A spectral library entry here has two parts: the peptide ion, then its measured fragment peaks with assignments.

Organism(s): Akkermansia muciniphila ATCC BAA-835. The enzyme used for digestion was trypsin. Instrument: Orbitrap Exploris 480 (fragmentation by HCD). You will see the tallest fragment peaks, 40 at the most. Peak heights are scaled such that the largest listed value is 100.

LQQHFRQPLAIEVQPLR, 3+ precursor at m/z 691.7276
101.071	8	Imm-Q
110.071	35	Imm-H
129.102	8	?
131.118	18	?
175.119	15	y1
223.155	52	?
225.123	8	b2-NH3
242.150	26	b2
251.150	40	?
385.255	18	y3
469.751	36	b7++
509.766	8	b8-NH3++
513.316	16	y4
518.277	17	b8++
560.823	20	?
574.820	32	b9++
610.339	38	b10++
612.383	32	y5
648.034	10	?
666.880	11	b11++
686.057	8	parent-NH3+++
710.425	16	y12++
731.401	14	b12++
741.426	46	y6
752.430	13	?
783.960	31	y13++
852.490	46	y14++
854.512	36	y7
865.516	9	?
888.533	11	?
889.536	14	?
908.006	17	y15-NH3++
916.520	66	y15++
925.547	48	y8
938.494	12	b7
1004.560	8	?
1131.615	39	b9-NH3
1132.619	100	?
1135.686	13	y10
1245.703	22	?
ID confidence: firm

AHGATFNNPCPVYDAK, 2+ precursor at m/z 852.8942
110.072	17	Imm-H
129.102	40	y1-H2O
147.113	16	y1
181.108	19	a2
192.076	21	?
209.103	100	b2
218.150	32	y2
266.126	34	b3
333.177	20	y3
337.162	24	b4
420.198	16	b5-H2O
438.207	17	b5
475.220	19	internal PVYD
496.241	31	y4
690.855	13	?
692.362	44	y6
699.324	16	b7
731.435	29	?
795.372	13	y7
795.952	11	?
813.356	35	b8
814.378	12	?
817.377	27	y15++
835.373	43	?
843.886	14	parent-H2O++
844.379	26	parent-NH3++
892.414	63	y8
893.399	15	b9-NH3
1006.453	21	?
1013.427	24	b10
1024.540	17	?
1120.510	25	y10
1122.606	13	?
1209.554	11	b12
1262.736	12	?
1267.587	21	y11
1333.782	14	?
1368.620	23	y12
1369.642	11	?
1496.685	53	y14
ID confidence: firm

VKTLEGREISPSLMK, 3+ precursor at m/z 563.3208
104.053	4	Imm-M
129.102	58	y1-H2O
130.086	5	y1-NH3
136.076	69	?
147.113	8	y1
175.119	11	?
183.149	5	?
228.171	6	b2
232.142	4	?
235.144	80	?
244.165	10	?
263.139	24	?
265.118	9	?
268.166	4	?
278.154	5	y2
293.113	8	?
361.198	5	?
448.746	10	b8-NH3++
459.268	5	?
489.257	24	?
530.297	10	y14+++
554.789	4	?
557.312	8	b10++
559.307	6	y10++
618.299	28	?
623.824	4	y11++
680.368	11	y12++
721.886	7	y13-H2O++
730.892	58	y13++
733.326	47	?
757.405	4	?
758.404	7	y7-NH3
794.944	7	y14++
844.357	11	?
862.369	100	?
881.470	7	?
914.500	4	?
1025.431	29	?
1026.435	30	?
1183.643	4	?
ID confidence: firm

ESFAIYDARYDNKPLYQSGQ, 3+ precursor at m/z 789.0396
120.081	100	Imm-F
136.076	13	Imm-Y
147.076	31	y1
157.134	16	?
175.119	13	?
187.072	17	y2-NH3
189.087	16	a2
199.072	20	b2-H2O
204.098	16	y2
217.082	18	b2
328.129	19	?
346.140	58	b3-H2O
364.150	15	b3
417.177	55	b4-H2O
419.187	14	y4
435.187	17	b4
502.269	14	internal PLYQ
743.374	16	?
743.620	20	?
761.133	20	?
761.383	39	y13-H2O++
770.383	39	y13++
792.390	42	y7
814.745	42	?
827.894	17	y14++
857.448	15	?
876.451	50	?
880.467	24	?
900.918	15	y15-NH3++
909.429	87	y15++
914.143	17	?
918.158	17	?
951.841	18	?
965.969	50	y16++
990.832	22	?
1001.488	41	y17++
1014.836	14	?
1026.465	17	?
1034.527	15	y9
1075.033	19	y18++
ID confidence: firm